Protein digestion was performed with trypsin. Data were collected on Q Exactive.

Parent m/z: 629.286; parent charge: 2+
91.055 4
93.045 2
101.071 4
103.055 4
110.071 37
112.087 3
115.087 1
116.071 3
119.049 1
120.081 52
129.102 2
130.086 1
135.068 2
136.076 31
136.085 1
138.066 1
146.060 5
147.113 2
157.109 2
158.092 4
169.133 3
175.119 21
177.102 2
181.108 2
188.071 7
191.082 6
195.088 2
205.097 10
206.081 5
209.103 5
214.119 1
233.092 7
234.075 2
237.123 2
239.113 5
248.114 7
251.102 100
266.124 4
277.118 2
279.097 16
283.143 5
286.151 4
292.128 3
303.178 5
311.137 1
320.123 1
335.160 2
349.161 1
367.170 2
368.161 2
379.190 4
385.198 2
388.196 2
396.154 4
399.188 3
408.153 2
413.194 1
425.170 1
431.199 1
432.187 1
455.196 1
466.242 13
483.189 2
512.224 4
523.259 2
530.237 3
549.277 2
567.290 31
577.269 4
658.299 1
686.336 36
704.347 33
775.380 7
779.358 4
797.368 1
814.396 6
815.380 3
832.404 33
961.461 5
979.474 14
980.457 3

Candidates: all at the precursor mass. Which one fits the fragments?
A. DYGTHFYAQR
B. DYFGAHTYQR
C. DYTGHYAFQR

(B)
Matched b and y fragment ions: 4 for A, 11 for B and 4 for C.

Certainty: 0.99
Peak identities:
101.071 imm. Q
110.071 imm. H
112.087 imm. R-NH3
120.081 imm. F
136.076 imm. Y
157.109 y1-H2O
158.092 y1-NH3
175.119 y1
177.102 int. FG-CO
181.108 int. AH-CO
205.097 int. FG
209.103 int. AH
239.113 int. HT
251.102 a2
266.124 int. GAH
279.097 b2
283.143 int. YF-CO
286.151 y2-NH3
292.128 int. YQ
303.178 y2
311.137 int. YF
367.170 int. GAHT
368.161 int. YFG
379.190 y6-H2O^2
388.196 y6^2
408.153 b3-H2O
413.194 int. FGAH
455.196 a4
466.242 y3
483.189 b4
530.237 int. HTYQ
549.277 y4-H2O
567.290 y4
686.336 y5-H2O
704.347 y5
775.380 y6
814.396 y7-H2O
815.380 y7-NH3
832.404 y7
961.461 y8-H2O
979.474 y8